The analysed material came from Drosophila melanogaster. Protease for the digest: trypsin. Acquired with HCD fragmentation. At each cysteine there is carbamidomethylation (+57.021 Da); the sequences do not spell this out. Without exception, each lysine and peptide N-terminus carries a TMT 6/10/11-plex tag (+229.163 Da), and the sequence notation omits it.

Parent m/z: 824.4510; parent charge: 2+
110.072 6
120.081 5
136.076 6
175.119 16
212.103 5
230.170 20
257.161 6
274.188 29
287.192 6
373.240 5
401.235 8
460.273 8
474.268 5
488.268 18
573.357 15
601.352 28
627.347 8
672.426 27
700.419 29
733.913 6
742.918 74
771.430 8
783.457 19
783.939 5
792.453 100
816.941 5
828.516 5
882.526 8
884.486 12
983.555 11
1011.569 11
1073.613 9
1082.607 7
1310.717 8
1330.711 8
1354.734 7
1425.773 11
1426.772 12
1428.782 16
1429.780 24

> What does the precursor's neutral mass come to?
It is 1646.887 Da, since (m/z − 1.00728) × 2 gives that value.

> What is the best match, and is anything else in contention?
* GNSIVM(ox)VEALDRV | 99%

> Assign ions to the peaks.
- 230.170: whole tag
- 257.161: y(2)-NH3
- 274.188: y(2)
- 287.192: b(1)
- 373.240: a(2)
- 401.235: b(2)
- 460.273: a(3)
- 488.268: b(3)
- 573.357: a(4)
- 601.352: b(4)
- 672.426: a(5)
- 700.419: b(5)
- 783.457: b(6)-CH4SO
- 792.453: p-CH4SO^2+
- 882.526: b(7)-CH4SO
- 884.486: y(8)-CH4SO
- 983.555: y(9)-CH4SO
- 1011.569: b(8)-CH4SO
- 1082.607: b(9)-CH4SO
- 1310.717: b(11)-CH4SO

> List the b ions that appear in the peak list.
b1, b2, b3, b4 and b5.

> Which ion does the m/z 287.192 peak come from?
At m/z 287.192 the ion is b(1), which denotes the first residue (G), charge 1+.